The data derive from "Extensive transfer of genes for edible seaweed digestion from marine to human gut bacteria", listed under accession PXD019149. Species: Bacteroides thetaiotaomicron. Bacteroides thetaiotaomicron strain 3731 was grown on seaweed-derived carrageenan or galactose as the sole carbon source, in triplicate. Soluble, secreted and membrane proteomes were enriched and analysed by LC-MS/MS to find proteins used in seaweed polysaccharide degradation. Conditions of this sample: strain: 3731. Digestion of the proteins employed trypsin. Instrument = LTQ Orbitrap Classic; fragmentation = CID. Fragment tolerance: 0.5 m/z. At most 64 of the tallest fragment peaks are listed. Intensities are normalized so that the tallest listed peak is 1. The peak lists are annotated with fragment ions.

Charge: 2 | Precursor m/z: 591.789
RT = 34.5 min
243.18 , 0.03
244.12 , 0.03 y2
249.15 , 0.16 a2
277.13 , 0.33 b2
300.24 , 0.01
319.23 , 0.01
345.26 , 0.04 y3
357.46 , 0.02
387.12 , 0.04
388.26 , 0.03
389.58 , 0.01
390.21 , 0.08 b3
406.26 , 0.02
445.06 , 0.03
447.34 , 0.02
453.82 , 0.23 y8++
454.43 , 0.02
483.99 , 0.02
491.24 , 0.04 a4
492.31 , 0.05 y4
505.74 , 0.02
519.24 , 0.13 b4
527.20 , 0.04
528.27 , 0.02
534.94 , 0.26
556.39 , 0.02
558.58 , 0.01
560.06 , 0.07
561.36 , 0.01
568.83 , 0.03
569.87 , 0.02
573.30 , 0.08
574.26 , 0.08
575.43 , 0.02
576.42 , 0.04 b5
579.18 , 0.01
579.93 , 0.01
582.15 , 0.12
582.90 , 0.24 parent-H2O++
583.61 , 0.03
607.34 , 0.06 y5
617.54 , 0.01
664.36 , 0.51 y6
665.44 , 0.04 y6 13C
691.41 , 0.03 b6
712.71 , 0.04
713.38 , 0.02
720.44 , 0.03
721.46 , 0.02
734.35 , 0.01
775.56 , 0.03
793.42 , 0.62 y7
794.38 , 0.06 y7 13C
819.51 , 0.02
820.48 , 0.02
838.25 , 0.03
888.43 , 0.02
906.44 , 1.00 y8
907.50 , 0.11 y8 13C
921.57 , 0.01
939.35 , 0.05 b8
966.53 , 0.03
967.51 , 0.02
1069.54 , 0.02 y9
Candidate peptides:
  LYIEGDM[Oxidation]TPK (99%)
Theoretical neutral mass: 1181.5638 Da | Bond coverage: 8 of 9 | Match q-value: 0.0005 | Protein's organism: Bacteroides thetaiotaomicron